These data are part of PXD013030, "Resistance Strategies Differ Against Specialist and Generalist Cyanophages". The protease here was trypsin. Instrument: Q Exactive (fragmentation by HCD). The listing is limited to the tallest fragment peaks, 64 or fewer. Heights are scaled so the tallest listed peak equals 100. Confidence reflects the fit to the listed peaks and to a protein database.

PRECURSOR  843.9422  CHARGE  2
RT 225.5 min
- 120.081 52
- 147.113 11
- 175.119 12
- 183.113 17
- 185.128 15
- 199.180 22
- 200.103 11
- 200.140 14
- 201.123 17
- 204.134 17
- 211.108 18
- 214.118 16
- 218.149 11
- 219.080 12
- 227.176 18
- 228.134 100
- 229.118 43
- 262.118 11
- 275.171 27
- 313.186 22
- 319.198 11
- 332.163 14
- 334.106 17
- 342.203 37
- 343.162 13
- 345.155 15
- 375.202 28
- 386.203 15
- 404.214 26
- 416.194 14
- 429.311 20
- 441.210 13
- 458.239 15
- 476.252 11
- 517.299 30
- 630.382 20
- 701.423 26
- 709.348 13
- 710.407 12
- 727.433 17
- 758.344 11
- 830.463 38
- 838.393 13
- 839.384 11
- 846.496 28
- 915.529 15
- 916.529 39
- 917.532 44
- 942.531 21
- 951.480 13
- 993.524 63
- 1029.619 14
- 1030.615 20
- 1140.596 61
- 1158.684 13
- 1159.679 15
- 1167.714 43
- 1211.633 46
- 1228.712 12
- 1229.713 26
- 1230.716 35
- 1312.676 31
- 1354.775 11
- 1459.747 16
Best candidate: LNFTAFYEALLE(cam)AK (confidence 70%)
Ion assignments: y1 147.113; y2 218.149; y3 404.214; y4 517.299; y5 630.382; y6 701.423; y7 830.463; y8 993.524; y9 1140.596; y10 1211.633; y11 1312.676; y12 1459.747; b2 228.134; b3 375.202; b4 476.252; y2-17 201.123; y3-18 386.203; b2-17 211.108; b4-18 458.239; a2 200.140; int. AL 185.128; int. LL-28 199.180; int. LL 227.176; int. NF 262.118; imm(F) 120.081